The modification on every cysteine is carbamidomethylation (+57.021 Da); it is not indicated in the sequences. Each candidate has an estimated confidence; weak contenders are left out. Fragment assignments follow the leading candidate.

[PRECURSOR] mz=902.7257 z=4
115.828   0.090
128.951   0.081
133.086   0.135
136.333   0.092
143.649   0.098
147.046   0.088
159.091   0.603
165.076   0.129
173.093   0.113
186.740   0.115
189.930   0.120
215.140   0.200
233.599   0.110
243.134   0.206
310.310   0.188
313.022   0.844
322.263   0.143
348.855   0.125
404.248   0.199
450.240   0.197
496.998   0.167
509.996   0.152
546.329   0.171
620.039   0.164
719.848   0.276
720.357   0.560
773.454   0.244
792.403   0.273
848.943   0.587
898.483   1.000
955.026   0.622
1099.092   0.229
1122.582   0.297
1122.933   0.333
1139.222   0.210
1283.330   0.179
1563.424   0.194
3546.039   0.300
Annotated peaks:
  404.248 y4
  546.329 y6
  773.454 y8
  792.403 y17++
  848.943 y18++
  898.483 y19++
  955.026 y20++
  243.134 b2
  1122.582 b10-H2O
  215.140 a2
  173.093 int(AT)
  159.091 immonium W
Possible identities:
- ELPPSEFLQVAEATWLVLNVSSHSGAAVQAAGVTK via the M+1 peak, probability 60%
- none of these, probability 40%
Measured neutral mass: 3606.874 Da (M+1 peak)

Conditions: This one is from Homo sapiens. The proteins underwent trypsin digestion. Method used for fragmentation: HCD.